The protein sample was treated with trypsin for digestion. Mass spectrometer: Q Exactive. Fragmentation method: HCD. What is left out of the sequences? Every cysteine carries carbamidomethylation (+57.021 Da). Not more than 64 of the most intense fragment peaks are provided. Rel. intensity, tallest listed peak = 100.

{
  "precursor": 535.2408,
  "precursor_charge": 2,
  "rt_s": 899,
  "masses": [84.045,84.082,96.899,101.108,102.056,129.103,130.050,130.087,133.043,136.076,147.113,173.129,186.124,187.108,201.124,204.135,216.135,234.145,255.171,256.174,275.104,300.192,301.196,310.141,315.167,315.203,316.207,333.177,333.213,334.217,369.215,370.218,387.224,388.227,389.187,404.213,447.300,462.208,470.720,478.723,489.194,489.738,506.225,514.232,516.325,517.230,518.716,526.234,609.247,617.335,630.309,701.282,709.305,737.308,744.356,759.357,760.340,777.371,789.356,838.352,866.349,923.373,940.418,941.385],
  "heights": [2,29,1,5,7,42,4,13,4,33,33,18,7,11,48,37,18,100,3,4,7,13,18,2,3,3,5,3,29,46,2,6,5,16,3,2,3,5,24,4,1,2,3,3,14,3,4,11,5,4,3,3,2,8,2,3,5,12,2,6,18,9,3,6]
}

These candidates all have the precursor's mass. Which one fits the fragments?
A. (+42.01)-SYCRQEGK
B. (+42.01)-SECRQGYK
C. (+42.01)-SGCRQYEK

(+42.01)-SYCRQEGK, option A.

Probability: 99%
Assignments:
y1-H2O: 129.103
y2: 204.135
imm Y: 136.076
y1: 147.113
imm K-NH3: 84.082
y7^2: 470.720
b6: 866.349
y1-NH3: 130.087
y6: 777.371
parent-H2O^2: 526.234
y2-NH3: 187.108
b7: 923.373
b5: 737.308
y2-H2O: 186.124
a1: 102.056
b2-H2O: 275.104
a6: 838.352
imm K: 101.108
b4: 609.247
y6-NH3: 760.340
y7-NH3^2: 462.208
y5: 617.335
b1: 130.050
imm C(cam): 133.043
y3-H2O: 315.167
y6-H2O: 759.357
y6^2: 389.187
y3: 333.177
imm E-H2O: 84.045